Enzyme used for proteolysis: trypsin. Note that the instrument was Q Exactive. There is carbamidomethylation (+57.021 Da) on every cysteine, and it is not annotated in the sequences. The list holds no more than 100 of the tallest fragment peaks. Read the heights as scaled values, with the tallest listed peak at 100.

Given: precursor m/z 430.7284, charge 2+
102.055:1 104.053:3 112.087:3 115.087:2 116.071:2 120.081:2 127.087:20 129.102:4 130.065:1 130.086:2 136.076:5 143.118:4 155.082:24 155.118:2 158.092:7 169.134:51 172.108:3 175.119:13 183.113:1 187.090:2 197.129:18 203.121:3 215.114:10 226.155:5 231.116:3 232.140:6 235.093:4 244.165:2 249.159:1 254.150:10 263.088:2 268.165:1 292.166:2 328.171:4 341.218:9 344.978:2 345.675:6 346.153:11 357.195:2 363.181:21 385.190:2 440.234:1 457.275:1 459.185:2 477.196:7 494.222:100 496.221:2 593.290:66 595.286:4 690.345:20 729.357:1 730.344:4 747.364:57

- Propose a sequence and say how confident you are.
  {"IGPVMMGR": "99%"}

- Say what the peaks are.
  175.119 -> y1; 232.140 -> y2; 363.181 -> y3; 494.222 -> y4; 593.290 -> y5; 690.345 -> y6; 345.675 -> y6^2; 747.364 -> y7; 268.165 -> b3; 158.092 -> y1-17; 215.114 -> y2-17; 346.153 -> y3-17; 477.196 -> y4-17; 730.344 -> y7-17; 143.118 -> a2; 127.087 -> internal GP-28; 155.082 -> internal GP; 169.134 -> internal PV-28; 197.129 -> internal PV; 203.121 -> internal VM-28; 231.116 -> internal VM; 235.093 -> internal MM-28; 254.150 -> internal GPV; 263.088 -> internal MM; 328.171 -> internal PVM; 385.190 -> internal GPVM; 104.053 -> imm(M); 112.087 -> imm(R-17)